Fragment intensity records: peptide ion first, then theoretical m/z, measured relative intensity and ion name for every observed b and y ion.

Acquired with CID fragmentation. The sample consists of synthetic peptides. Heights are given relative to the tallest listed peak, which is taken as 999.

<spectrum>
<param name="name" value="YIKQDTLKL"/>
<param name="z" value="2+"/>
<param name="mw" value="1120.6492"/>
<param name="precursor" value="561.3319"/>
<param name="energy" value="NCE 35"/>
<productMz>260.20 277.15 375.20 405.25 423.26 431.74 474.33 479.80 495.78 533.31 589.36 648.34 717.41 749.38 845.51 862.47 958.59</productMz>
<RelativeIntensity>227 159 68 68 590 45 318 159 431 250 68 272 227 45 999 681 23</RelativeIntensity>
<ion>"y2" "b2" "b6++" "b3" "y7++" "b7++" "y4" "y8++" "b8++" "b4" "y5" "b5" "y6" "b6" "y7" "b7" "y8"</ion>
</spectrum>

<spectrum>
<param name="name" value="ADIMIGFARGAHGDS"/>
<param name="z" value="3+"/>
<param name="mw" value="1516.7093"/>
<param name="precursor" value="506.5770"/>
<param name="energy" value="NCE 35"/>
<productMz>187.07 300.16 385.68 431.20 459.21 486.19 487.73 488.26 516.77 543.22 544.28 601.30 609.79 649.33 666.33 706.84 723.84</productMz>
<RelativeIntensity>40 90 20 80 70 30 480 330 10 50 999 30 629 30 949 50 120</RelativeIntensity>
<ion>"b2" "b3" "y8++" "b4" "y9++" "y5" "y10++" "b9++" "b10++" "y6" "b5" "b6" "y12++" "b13++" "y13++" "b14++" "y14++"</ion>
</spectrum>

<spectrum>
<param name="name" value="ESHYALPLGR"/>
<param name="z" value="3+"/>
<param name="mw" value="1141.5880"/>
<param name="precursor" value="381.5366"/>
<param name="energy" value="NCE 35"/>
<productMz>221.64 232.14 278.18 294.62 345.22 351.17 399.69 442.28 456.23 588.24 701.33</productMz>
<RelativeIntensity>899 90 20 20 140 300 40 999 20 30 120</RelativeIntensity>
<ion>"y4++" "y2" "y5++" "b5++" "y3" "b6++" "b7++" "y4" "b8++" "b5" "b6"</ion>
</spectrum>

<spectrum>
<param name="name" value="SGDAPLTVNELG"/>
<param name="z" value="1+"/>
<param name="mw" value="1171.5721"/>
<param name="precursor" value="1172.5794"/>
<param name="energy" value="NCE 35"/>
<productMz>541.26 632.33 642.31 741.38 842.46 855.42 913.50 984.46 1097.55</productMz>
<RelativeIntensity>40 50 50 270 539 70 130 400 999</RelativeIntensity>
<ion>"b6" "y6" "b7" "b8" "y8" "b9" "y9" "b10" "b11"</ion>
</spectrum>

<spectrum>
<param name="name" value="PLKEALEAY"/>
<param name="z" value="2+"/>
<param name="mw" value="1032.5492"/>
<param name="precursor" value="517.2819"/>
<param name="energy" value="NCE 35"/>
<productMz>182.08 211.14 253.12 326.71 339.24 382.16 391.23 412.21 426.74 468.28 495.24 539.32 566.28 652.40 695.32 781.45 823.42 852.48 936.50</productMz>
<RelativeIntensity>420 70 300 20 60 80 80 90 999 60 50 110 10 280 30 490 310 460 70</RelativeIntensity>
<ion>"y1" "b2" "y2" "b6++" "b3" "y3" "b7++" "y7++" "b8++" "b4" "y4" "b5" "y5" "b6" "y6" "b7" "y7" "b8" "y8"</ion>
</spectrum>

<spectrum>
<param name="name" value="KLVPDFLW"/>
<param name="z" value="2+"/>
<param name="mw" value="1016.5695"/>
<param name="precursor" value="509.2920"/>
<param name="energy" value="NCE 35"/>
<productMz>205.10 242.19 318.18 341.25 407.25 438.31 465.25 553.33 580.28 677.33 700.40 776.40 813.49</productMz>
<RelativeIntensity>280 20 60 749 30 40 30 10 10 999 90 50 819</RelativeIntensity>
<ion>"y1" "b2" "y2" "b3" "b7++" "b4" "y3" "b5" "y4" "y5" "b6" "y6" "b7"</ion>
</spectrum>

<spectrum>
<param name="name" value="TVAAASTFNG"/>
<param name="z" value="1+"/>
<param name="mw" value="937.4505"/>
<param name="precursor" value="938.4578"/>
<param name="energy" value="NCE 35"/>
<productMz>337.15 343.20 414.23 438.20 501.27 525.23 596.27 602.31 667.30 738.34 749.38 837.41 863.43</productMz>
<RelativeIntensity>68 91 227 136 227 431 386 227 500 840 908 23 999</RelativeIntensity>
<ion>"y3" "b4" "b5" "y4" "b6" "y5" "y6" "b7" "y7" "y8" "b8" "y9" "b9"</ion>
</spectrum>